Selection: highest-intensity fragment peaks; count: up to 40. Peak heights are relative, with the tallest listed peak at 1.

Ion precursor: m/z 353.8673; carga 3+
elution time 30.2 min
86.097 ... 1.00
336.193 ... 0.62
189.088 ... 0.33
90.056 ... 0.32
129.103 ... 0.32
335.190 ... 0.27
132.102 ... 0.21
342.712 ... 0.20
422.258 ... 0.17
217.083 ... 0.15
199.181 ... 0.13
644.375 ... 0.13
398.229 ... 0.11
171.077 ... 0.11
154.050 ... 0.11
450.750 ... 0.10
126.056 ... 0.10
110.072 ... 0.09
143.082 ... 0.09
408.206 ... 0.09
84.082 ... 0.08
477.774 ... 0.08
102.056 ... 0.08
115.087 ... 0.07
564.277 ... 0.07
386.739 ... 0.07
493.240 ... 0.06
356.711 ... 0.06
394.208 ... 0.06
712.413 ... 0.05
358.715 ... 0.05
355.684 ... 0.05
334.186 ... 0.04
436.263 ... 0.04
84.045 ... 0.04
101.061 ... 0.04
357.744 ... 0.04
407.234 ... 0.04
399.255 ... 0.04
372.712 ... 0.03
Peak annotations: 132.102 y1 +L, 644.375 y5, 386.739 y6^2+ +K, 422.258 y7^2+ +A, 217.083 b2 +SE, 408.206 b7^2+, 477.774 y8-H2O^2+, 189.088 a2, 84.045 immonium E-H2O, 84.082 immonium K-NH3, 86.097 immonium L/I, 102.056 immonium E
Best candidate: SEAKNRELL
Confidence: near certain
Modifications: none; Monoisotopic mass: 1058.5720 Da; Error: +7.6 ppm; Source protein: Serine/threonine-protein kinase MRCK beta (CDC42BPB, Q9Y5S2); Taxon: Homo sapiens

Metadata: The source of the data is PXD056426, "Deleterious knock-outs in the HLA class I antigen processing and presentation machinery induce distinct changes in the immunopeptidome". Species: Homo sapiens. Conditions of this sample: strain: HAP1; material: cultured cells; extract: HLA class I immunopeptides (W6/32 immunoprecipitation). No protease was used to prepare these peptides. Spectra from Q Exactive HF, fragmentation method HCD.